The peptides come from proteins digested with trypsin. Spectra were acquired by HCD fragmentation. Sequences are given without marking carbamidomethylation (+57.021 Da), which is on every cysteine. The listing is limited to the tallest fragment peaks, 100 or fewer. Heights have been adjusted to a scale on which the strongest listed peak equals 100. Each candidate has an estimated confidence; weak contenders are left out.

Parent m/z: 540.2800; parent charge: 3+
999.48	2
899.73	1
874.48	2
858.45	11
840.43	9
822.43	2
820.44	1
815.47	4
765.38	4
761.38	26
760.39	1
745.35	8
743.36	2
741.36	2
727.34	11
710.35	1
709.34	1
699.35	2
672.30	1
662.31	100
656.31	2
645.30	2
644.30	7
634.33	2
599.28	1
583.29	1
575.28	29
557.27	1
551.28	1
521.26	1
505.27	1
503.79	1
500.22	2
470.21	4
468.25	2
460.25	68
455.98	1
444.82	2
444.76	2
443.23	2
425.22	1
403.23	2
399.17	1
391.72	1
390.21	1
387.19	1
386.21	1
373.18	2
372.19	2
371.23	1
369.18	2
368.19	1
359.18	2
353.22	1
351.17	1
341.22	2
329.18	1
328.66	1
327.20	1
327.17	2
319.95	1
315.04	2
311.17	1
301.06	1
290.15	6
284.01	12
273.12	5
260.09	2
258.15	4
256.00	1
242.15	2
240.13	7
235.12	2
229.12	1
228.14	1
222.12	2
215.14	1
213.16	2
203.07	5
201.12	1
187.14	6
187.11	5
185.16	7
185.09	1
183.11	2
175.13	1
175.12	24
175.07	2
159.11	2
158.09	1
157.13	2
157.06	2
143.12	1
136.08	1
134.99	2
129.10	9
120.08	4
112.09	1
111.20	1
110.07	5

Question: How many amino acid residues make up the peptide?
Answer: Residues: 15.

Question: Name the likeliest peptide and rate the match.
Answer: {"EKEMVGALVSDGLDR": 0.90}

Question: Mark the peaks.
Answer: 112.09: R-17 immonium, 158.09: y1-17, 159.11: internal VS-28, 175.07: internal SD-28, 175.12: y1, 185.09: b3-18(2+), 185.16: internal LV-28, 187.11: internal VS, 201.12: internal LD-28, 203.07: internal SD, 213.16: internal LV, 228.14: internal VGA, 229.12: internal LD, 240.13: b2-18, 242.15: internal GAL, 258.15: b2, 260.09: internal SDG, 273.12: y2-17, 290.15: y2, 328.66: b6-18(2+), 341.22: internal VGAL, 369.18: b3-18, 371.23: internal ALVS, 372.19: y7-18(2+), 373.18: b7(2+), 386.21: y3-17, 387.19: b3, 403.23: y3, 443.23: y4-17, 460.25: y4, 500.22: b4-18, 557.27: y5-18, 575.28: y5, 599.28: b5-18, 644.30: y6-18, 656.31: b6-18, 662.31: y6, 727.34: b7-18, 743.36: y7-18, 745.35: b7, 761.38: y7, 840.43: b8-18, 858.45: b8

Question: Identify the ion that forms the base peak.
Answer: The m/z 662.31 peak is y6, meaning the last 6 residues (SDGLDR), charge 1+.

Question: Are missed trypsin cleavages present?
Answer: Cleavage was missed after K2, for a total of 1.